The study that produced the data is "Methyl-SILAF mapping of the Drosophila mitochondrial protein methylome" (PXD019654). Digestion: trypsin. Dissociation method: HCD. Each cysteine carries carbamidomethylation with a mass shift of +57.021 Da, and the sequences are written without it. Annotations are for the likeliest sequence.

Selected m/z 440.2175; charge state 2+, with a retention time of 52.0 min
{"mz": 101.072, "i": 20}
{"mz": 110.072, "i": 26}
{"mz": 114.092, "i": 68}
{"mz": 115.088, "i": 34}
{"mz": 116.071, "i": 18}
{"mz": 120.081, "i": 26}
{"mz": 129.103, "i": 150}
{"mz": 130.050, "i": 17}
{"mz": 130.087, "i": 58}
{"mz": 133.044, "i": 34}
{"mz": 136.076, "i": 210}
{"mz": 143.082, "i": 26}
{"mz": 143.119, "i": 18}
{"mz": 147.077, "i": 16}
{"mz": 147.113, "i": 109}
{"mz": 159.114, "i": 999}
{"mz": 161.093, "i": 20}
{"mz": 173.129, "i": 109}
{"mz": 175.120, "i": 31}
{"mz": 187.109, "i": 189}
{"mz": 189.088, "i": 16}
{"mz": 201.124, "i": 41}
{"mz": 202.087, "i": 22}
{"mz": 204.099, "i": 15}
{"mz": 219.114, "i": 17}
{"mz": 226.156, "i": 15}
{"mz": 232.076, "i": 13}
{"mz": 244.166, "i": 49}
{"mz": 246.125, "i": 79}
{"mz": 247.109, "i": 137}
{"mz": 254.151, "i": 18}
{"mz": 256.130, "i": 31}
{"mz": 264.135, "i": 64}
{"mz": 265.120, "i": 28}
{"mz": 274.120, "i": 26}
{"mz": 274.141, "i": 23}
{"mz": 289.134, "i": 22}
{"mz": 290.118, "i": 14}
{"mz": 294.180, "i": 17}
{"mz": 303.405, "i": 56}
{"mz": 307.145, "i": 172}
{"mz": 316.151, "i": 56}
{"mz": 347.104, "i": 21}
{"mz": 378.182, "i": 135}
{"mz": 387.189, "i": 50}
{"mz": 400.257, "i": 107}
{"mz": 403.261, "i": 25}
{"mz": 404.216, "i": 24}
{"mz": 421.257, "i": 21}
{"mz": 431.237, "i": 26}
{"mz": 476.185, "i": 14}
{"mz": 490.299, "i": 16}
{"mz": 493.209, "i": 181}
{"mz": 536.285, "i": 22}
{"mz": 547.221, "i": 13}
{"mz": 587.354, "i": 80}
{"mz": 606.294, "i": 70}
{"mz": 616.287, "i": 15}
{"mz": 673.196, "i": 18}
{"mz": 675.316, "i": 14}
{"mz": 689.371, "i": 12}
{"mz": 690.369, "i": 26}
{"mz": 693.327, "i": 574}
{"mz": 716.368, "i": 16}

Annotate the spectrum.
147.113	y1 +K
307.145	y2 +C
378.182	y3 +A
493.209	y4 +D
247.109	y4 2+
606.294	y5 +I
693.327	y6 +S
187.109	b2 +SV
274.141	b3 +S
129.103	y1-H2O
130.087	y1-NH3
289.134	y2-H2O
290.118	y2-NH3
476.185	y4-NH3
675.316	y6-H2O
256.130	b3-H2O
159.114	a2
173.129	int SI-CO
201.124	int SI
232.076	int AC
316.151	int SID
347.104	int DAC
387.189	int SIDA
133.044	imm(C(cam))

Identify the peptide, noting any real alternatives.
1. SVSIDACK: confident, 99%

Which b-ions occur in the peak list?
b2 and b3.